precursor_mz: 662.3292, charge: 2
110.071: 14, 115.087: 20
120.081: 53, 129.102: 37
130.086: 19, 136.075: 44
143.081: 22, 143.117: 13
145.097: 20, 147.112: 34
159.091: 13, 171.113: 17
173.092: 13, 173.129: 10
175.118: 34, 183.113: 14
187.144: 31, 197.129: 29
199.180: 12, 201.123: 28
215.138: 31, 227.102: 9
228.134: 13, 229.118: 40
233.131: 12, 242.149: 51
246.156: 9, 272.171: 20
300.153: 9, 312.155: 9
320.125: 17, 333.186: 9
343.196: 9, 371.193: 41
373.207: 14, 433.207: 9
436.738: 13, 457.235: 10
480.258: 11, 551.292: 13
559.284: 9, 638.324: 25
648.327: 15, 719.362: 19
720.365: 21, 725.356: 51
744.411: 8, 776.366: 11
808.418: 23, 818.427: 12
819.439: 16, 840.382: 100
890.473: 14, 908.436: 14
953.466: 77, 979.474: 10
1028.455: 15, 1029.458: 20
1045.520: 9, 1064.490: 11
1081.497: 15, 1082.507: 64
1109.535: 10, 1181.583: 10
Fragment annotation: {"y1": 175.118, "y2": 246.156, "y3": 333.186, "y4": 480.258, "y5": 551.292, "y6": 638.324, "y7": 725.356, "y8": 840.382, "y9": 953.466, "y10": 1082.507, "y11": 1181.583, "b2": 143.081, "b3": 242.149, "b4": 371.193, "y10-18": 1064.490, "a2": 115.087, "a4": 343.196, "int. AV-28": 143.117, "int. AV": 171.113, "int. VE-28": 201.123, "int. VE": 229.118, "int. AVE": 300.153, "imm. F": 120.081}
Possible peptides:
1. AAVEIDSSAFSAR (confidence 0.99)
Modifications: none | Formula: C56H90N16O21 | Mass error: -2.1 ppm | Matched intensity: 51% | Backbone bonds with an ion: 11 of 12 | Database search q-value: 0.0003 | Observed mass: 1322.644 Da

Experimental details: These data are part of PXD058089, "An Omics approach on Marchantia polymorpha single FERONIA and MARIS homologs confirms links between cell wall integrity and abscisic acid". The origin of the sample is Marchantia polymorpha. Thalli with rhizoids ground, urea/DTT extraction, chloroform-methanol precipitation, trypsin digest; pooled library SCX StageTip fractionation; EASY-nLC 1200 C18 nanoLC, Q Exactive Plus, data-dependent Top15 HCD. Sample conditions: run type: fraction series; material: thallus with rhizoids; pooled conditions: Tak-1, Tak-2, Mpfer-1, Mpmri-1; extract: strong cation exchange fractionation; fraction: SCX fraction 5. Protease used: trypsin. The peptide ions were fragmented by HCD; the mass spectrometer was Q Exactive Plus.